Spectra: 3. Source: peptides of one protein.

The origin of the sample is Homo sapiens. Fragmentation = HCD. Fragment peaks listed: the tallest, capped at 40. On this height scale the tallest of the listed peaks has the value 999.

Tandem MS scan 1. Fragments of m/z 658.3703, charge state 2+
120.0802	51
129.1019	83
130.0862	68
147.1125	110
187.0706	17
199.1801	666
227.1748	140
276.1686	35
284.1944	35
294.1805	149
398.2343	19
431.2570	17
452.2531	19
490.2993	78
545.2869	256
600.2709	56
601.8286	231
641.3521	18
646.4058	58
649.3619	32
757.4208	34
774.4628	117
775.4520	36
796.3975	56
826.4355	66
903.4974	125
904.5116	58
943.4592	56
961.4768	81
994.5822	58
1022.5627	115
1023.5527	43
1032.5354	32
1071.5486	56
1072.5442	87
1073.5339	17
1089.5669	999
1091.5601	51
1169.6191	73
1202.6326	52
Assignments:
147.1125 y1
294.1805 y2
490.2993 y4
646.4058 y5
774.4628 y6
903.4974 y7
452.2531 y7^2
1032.5354 y8
1089.5669 y9
545.2869 y9^2
1202.6326 y10
601.8286 y10^2
227.1748 b2
284.1944 b3
826.4355 b7
1022.5627 b9
1169.6191 b10
129.1019 y1-H2O
130.0862 y1-NH3
276.1686 y2-H2O
757.4208 y6-NH3
1071.5486 y9-H2O
1072.5442 y9-NH3
199.1801 a2
649.3619 precursor-H2O^2
187.0706 internal GE
120.0802 immonium F
Suggested sequence: LIGEEQRPVFK
Posterior probability: 0.99

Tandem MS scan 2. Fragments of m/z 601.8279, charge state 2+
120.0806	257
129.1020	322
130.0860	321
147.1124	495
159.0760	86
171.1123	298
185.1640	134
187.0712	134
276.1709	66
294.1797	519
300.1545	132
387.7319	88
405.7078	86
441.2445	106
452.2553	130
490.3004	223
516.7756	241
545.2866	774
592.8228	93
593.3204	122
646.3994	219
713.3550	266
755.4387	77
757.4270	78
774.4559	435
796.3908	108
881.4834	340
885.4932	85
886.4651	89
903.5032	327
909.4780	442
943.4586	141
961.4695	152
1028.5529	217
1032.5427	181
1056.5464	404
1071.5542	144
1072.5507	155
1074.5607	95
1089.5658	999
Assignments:
147.1124 y1
294.1797 y2
490.3004 y4
646.3994 y5
774.4559 y6
387.7319 y6^2
903.5032 y7
452.2553 y7^2
1032.5427 y8
516.7756 y8^2
1089.5658 y9
545.2866 y9^2
171.1123 b2
300.1545 b3
713.3550 b6
405.7078 b7^2
909.4780 b8
1056.5464 b9
129.1020 y1-H2O
130.0860 y1-NH3
276.1709 y2-H2O
757.4270 y6-NH3
885.4932 y7-H2O
1071.5542 y9-H2O
881.4834 a8
1028.5529 a9
592.8228 precursor-H2O^2
593.3204 precursor-NH3^2
159.0760 internal GE-CO
187.0712 internal GE
120.0806 immonium F
1072.5507 y9-H2O M+1
Suggested sequence: IGEEQRPVFK
Posterior probability: 0.99

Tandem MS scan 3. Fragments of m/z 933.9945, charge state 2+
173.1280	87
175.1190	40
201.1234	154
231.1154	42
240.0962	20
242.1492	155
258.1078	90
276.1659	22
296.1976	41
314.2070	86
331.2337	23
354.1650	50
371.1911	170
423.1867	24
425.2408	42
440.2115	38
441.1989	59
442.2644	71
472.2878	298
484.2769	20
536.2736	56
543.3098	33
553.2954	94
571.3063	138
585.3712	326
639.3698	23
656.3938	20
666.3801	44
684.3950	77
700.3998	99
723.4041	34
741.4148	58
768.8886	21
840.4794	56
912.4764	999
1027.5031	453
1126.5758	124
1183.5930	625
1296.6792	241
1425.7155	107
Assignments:
175.1190 y1
276.1659 y2
472.2878 y4
585.3712 y5
700.3998 y6
912.4764 y8
1027.5031 y9
1126.5758 y10
1183.5930 y11
1296.6792 y12
1425.7155 y13
201.1234 b2
314.2070 b3
442.2644 b4
571.3063 b5
684.3950 b6
741.4148 b7
840.4794 b8
296.1976 b3-H2O
425.2408 b4-NH3
553.2954 b5-H2O
666.3801 b6-H2O
723.4041 b7-H2O
173.1280 a2
543.3098 a5
656.3938 a6
240.0962 internal QE-H2O
242.1492 internal LQ
258.1078 internal QE
371.1911 internal LQE
441.1989 internal PDDL
484.2769 internal LLQE
Suggested sequence: SLLQELGVDPDDLPVTR
Posterior probability: 0.99

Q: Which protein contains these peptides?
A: KICSTOR complex protein ITFG2 (ITFG2, Q969R8).

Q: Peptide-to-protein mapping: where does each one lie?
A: LIGEEQRPVFK (110-120), IGEEQRPVFK (111-120), SLLQELGVDPDDLPVTR (406-422).

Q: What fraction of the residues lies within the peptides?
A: Out of 447 residues, 28; that is 6%.